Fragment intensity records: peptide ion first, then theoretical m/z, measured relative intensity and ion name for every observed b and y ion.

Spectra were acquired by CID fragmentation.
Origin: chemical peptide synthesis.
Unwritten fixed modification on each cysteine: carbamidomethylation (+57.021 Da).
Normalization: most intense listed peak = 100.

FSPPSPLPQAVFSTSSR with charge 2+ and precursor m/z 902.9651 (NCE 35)
684.331 1% y6
726.382 2% b7
785.915 100% y15^2
829.431 1% y16^2
1079.548 4% y10
1289.685 3% y12
1473.770 2% y14

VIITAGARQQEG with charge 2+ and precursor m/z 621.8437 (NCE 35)
205.082 3% y2
213.160 5% b2
326.244 6% b3
333.140 5% y3
373.183 1% y7^2
391.748 1% b8^2
408.702 4% y8^2
427.292 10% b4
459.225 6% y9^2
461.199 6% y4
498.329 19% b5
515.767 28% y10^2
519.806 16% b10^2
555.350 14% b6
572.309 7% y11^2
584.328 100% b11^2
617.300 3% y5
626.387 2% b7
688.337 12% y6
745.359 50% y7
782.488 16% b8
816.396 18% y8
910.547 12% b9
917.444 23% y9
1030.528 9% y10
1038.605 16% b10

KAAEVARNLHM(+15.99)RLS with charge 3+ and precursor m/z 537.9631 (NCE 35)
330.168 1% y5^2
477.280 2% b9^2
522.270 3% y4
557.301 5% y9^2
606.835 10% y10^2
659.329 2% y5
671.356 8% y11^2
697.378 1% b12^2
706.875 27% y12^2
742.394 100% y13^2
753.920 2% b13^2

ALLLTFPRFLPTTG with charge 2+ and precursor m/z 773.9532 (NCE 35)
298.213 5% b3
375.187 43% y4
411.297 4% b4
488.271 3% y5
512.344 7% b5
625.351 3% y11^2
635.340 5% y6
659.413 13% b6
681.893 7% y12^2
685.913 6% b12^2
736.437 7% b13^2
738.435 1% y13^2
756.465 24% b7
791.441 2% y7
888.494 49% y8
912.567 2% b8
1035.562 25% y9
1059.635 6% b9
1136.610 22% y10
1172.719 100% b10
1249.694 5% y11
1370.819 2% b12

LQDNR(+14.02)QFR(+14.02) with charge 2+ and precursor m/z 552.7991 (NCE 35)
189.135 5% y1
242.150 3% b2
317.693 1% y4^2
336.203 3% y2
357.177 2% b3
374.714 100% y5^2
432.228 11% y6^2
464.262 8% y3
471.220 2% b4
496.257 3% y7^2
641.337 2% b5
769.395 3% b6
863.448 1% y6
916.464 12% b7